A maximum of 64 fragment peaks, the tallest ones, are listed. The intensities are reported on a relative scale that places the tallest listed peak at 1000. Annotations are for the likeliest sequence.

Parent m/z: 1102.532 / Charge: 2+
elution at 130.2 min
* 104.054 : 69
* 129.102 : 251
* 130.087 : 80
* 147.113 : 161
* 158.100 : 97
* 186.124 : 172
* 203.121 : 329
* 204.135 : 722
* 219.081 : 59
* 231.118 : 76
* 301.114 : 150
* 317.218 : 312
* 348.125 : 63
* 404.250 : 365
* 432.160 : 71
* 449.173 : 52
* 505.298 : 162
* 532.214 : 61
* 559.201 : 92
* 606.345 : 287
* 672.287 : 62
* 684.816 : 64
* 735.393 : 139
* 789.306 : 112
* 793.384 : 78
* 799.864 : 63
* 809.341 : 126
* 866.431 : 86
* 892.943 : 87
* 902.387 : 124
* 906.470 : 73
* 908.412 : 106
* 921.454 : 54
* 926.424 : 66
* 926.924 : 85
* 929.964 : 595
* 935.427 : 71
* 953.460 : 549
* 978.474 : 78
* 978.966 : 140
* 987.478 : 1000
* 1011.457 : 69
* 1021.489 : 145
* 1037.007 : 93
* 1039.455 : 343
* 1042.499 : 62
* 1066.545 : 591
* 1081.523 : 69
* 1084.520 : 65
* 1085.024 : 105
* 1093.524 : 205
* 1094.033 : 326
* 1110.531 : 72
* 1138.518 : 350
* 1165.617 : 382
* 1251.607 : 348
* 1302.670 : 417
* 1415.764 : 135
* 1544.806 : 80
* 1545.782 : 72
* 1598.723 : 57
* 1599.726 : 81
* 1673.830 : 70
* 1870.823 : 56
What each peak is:
mz,ion
104.054,Imm-M
129.102,y(1)-H2O
130.087,y(1)-NH3
147.113,y(1)
186.124,y(2)-H2O
203.121,a(2)
204.135,y(2)
219.081,int SM
231.118,b(2)
301.114,int N[Deamidated]GQ
317.218,y(3)
348.125,int SME
404.250,y(4)
449.173,int SMET
505.298,y(5)
606.345,y(6)
735.393,y(7)
789.306,b(7)
799.864,b(14)++
866.431,y(8)
892.943,y(16)-NH3++
902.387,b(8)
921.454,y(17)-NH3++
929.964,y(17)++
935.427,b(17)-H2O++
953.460,y(9)
978.474,y(18)-H2O++
978.966,y(18)-NH3++
987.478,y(18)++
1011.457,a(9)
1037.007,y(19)++
1039.455,b(9)
1066.545,y(10)
1093.524,prec-H2O++
1094.033,prec-NH3++
1110.531,a(10)
1138.518,b(10)
1165.617,y(11)
1251.607,b(11)
1302.670,y(12)
1415.764,y(13)
1544.806,y(14)
1598.723,b(14)
1599.726,b(14) isotope
1673.830,y(15)
1870.823,b(17)-NH3
Match: MVN[Deamidated]GQEELHVISMETTSIGK (prob. 98%)
Mods: deamidation on N3
Molecular formula: C92H154N24O34S2
Share of listed intensity explained: 87%

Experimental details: The sample analysed here came from Homo sapiens. The sample: material: prostate tissue, FFPE radical prostatectomy; method: Super-SILAC spike-in standard, Q Exactive; extract: whole cell protein extract, FASP digest, SAX fractionation. Proteins were proteolysed with trypsin. Acquired with HCD fragmentation.